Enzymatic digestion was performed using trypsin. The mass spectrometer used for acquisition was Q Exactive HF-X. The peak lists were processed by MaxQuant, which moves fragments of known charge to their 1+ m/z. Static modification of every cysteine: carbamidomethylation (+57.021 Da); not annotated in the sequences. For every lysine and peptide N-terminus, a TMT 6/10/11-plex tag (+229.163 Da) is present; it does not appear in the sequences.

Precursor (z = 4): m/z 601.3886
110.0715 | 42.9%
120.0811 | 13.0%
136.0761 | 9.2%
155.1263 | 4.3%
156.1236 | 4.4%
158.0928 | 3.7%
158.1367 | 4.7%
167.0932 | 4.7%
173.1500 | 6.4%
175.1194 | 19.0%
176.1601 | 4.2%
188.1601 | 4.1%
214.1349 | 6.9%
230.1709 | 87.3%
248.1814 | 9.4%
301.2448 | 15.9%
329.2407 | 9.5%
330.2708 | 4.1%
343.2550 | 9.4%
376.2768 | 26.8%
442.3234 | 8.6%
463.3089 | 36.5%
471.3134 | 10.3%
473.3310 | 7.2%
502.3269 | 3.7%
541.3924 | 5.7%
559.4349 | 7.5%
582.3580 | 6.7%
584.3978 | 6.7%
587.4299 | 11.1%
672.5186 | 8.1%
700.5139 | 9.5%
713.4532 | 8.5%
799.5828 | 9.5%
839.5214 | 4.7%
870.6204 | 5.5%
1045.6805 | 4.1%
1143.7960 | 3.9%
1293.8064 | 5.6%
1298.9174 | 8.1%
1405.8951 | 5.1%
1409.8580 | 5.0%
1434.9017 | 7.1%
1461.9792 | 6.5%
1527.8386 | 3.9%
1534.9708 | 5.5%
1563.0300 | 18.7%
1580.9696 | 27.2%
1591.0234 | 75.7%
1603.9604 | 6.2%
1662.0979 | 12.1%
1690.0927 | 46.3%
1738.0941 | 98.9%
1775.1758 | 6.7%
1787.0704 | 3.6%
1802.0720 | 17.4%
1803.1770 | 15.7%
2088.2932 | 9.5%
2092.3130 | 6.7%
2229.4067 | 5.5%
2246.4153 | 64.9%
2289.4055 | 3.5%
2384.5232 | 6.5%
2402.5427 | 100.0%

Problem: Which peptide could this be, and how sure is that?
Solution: KIVAAKYEVIHSK - very high

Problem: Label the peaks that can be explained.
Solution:
- 110.0715: imm. H
- 136.0761: imm. Y
- 230.1709: cleaved tag
- 376.2768: y1
- 463.3089: y2
- 559.4349: a1
- 582.3580: y3-18
- 587.4299: b1
- 672.5186: a2
- 700.5139: b2
- 713.4532: y4
- 799.5828: b3
- 870.6204: b4
- 1298.9174: b6
- 1461.9792: b7
- 1563.0300: a8
- 1591.0234: b8
- 1603.9604: y10
- 1662.0979: a9
- 1690.0927: b9
- 1775.1758: a10
- 1803.1770: b10
- 2402.5427: p